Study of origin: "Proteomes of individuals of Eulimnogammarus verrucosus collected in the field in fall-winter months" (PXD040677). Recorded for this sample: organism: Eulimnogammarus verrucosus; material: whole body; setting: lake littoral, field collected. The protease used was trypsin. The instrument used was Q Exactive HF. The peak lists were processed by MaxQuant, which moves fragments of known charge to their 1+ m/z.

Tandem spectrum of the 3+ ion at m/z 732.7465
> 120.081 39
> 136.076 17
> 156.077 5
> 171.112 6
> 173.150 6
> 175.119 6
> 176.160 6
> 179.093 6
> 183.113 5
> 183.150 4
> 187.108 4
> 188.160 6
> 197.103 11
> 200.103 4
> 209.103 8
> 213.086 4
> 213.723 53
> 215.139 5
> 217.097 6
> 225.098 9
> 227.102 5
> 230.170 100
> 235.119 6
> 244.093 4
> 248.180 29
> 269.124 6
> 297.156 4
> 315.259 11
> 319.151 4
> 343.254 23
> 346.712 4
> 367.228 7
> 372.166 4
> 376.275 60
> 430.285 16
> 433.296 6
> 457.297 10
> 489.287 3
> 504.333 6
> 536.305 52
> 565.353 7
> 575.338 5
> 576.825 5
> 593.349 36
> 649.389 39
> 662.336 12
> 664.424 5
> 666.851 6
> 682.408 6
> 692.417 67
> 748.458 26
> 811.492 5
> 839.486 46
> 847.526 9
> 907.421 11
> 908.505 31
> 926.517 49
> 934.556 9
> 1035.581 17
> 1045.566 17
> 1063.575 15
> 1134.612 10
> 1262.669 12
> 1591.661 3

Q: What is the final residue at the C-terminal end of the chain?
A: Lysine, K.

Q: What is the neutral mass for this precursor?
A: 2195.218 Da, where the mass equals 3 times (m/z − 1.00728).

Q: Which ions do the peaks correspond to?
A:
* 120.08 = Imm-F
* 136.08 = Imm-Y
* 187.11 = int SV
* 197.10 = int SH-CO
* 200.10 = int AQ
* 209.10 = int HA
* 225.10 = int SH
* 230.17 = whole tag
* 315.26 = a1
* 343.25 = b1
* 372.17 = int FSH
* 376.28 = y1
* 430.29 = b2
* 536.31 = y2
* 565.35 = a3
* 575.34 = b3-H2O
* 593.35 = b3
* 649.39 = y3
* 664.42 = a4
* 692.42 = b4
* 748.46 = y4
* 811.49 = a5
* 839.49 = b5
* 847.53 = y5
* 908.51 = b6-H2O
* 926.52 = b6
* 934.56 = y6
* 1035.58 = a7
* 1045.57 = b7-H2O
* 1063.58 = b7
* 1134.61 = b8
* 1262.67 = b9

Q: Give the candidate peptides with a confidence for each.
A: [TMT6plex]-ISYVFSHAQSVVLC[Carbamidomethyl]K[TMT6plex], probability 99%

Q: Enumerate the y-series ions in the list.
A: y1, y2, y3, y4, y5 and y6.

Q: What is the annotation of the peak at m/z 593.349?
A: It is b3 at m/z 593.349: the first 3 residues (ISY), charge 1+.

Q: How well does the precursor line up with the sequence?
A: The mass error is -0.1 ppm, as the calculated m/z is 732.7466.